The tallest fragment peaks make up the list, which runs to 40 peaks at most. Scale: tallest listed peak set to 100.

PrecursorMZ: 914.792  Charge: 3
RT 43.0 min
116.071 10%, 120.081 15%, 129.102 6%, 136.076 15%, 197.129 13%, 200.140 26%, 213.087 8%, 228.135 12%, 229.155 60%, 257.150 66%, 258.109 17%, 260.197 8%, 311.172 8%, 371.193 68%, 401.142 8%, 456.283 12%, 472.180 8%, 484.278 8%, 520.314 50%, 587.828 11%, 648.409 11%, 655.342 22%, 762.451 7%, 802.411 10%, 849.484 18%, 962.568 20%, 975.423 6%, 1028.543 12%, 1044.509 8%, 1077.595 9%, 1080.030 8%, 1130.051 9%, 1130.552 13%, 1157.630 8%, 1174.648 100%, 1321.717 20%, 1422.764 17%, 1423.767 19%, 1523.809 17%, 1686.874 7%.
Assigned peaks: 260.197 y2, 520.314 y4, 648.409 y5, 762.451 y6, 849.484 y7, 962.568 y8, 1077.595 y9, 1174.648 y10, 587.828 y10(2+), 1321.717 y11, 1422.764 y12, 1523.809 y13, 1686.874 y14, 1130.051 y20(2+), 257.150 b2, 371.193 b3, 484.278 b4, 129.102 y1-H2O, 1157.630 y10-NH3, 229.155 a2, 456.283 a4, 200.140 internal NI-CO, 213.087 internal PD, 228.135 internal NI, 258.109 internal E[Methyl]N, 401.142 internal GNND, 655.342 internal PDLSNK, 120.081 imm F, 136.076 imm Y, 1130.552 y20(2+) isotope, 1423.767 y12 isotope
Suggested sequence: LE[Methyl]NITAGNNDYTTFPDLSNKPYLK (highly likely)
Modified residues: methylation on E2
Bonds covered: 15 of 23
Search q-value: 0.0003
Precursor neutral mass: 2741.354 Da

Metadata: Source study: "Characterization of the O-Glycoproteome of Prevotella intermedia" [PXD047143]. Sample origin: Prevotella intermedia ATCC 25611 = DSM 20706. Enzyme: trypsin. MS instrument: Orbitrap Fusion Lumos.